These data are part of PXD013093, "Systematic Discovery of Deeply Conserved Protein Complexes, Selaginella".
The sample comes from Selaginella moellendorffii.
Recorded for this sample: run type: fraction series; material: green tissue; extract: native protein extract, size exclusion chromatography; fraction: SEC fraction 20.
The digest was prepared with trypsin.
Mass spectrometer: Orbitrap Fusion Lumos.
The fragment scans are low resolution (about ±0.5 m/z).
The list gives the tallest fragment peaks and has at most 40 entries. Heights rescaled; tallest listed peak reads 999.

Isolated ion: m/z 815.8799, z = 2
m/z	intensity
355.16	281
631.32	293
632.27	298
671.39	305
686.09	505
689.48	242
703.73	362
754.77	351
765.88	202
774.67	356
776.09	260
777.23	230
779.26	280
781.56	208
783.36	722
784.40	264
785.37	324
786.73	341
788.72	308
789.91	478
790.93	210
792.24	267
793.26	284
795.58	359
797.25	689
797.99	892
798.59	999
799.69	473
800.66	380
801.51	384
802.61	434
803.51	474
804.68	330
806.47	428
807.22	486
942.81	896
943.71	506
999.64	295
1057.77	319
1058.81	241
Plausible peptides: {"EMGAGQDPAAAAQQASK": "fairly high"}
Formula: C65H107N21O26S
Cleavages seen: 7 of 16
Precursor neutral mass: 1629.745 Da
Residues the ladder does not order: E1-M2, G3-Q6, A12-K17
Identified fragments: 942.81: y10, 943.71: y10 isotope, 686.09: y15 2+, 807.22: precursor-H2O 2+, 703.73: y7, 774.67: y8, 786.73: b8, 1057.77: y11, 999.64: b11, 689.48: b7, 1058.81: y11 isotope